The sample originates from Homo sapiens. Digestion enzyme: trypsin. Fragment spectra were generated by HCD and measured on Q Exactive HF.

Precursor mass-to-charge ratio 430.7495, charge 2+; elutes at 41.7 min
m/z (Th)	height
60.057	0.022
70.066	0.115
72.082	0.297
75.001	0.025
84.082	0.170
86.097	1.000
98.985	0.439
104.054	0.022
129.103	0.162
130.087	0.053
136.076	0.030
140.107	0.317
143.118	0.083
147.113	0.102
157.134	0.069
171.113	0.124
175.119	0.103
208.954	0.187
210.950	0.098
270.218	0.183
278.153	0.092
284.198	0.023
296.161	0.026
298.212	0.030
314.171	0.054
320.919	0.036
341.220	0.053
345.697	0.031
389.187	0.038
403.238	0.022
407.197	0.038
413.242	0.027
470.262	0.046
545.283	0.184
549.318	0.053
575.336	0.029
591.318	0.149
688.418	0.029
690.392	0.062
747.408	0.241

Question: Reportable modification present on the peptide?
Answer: Yes. Mods: propionylation on K4.

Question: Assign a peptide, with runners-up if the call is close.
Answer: LGVK[Propionyl]EMK, probability 90%

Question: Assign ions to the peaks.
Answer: 72.08 = imm. V, 84.08 = imm. K-NH3, 86.10 = imm. L/I, 104.05 = imm. M, 129.10 = y1-H2O, 130.09 = y1-NH3, 143.12 = a2, 147.11 = y1, 171.11 = b2, 278.15 = y2, 284.20 = int. VK[Propionyl], 296.16 = y4²⁺, 314.17 = int. K[Propionyl]E, 341.22 = int. GVK[Propionyl], 345.70 = y5²⁺, 389.19 = y3-H2O, 407.20 = y3, 413.24 = int. VK[Propionyl]E, 470.26 = int. GVK[Propionyl]E, 591.32 = y4, 690.39 = y5, 747.41 = y6

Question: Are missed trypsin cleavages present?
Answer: No missed cleavages.

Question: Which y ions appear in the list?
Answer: y1, y2, y3, y4, y5 and y6.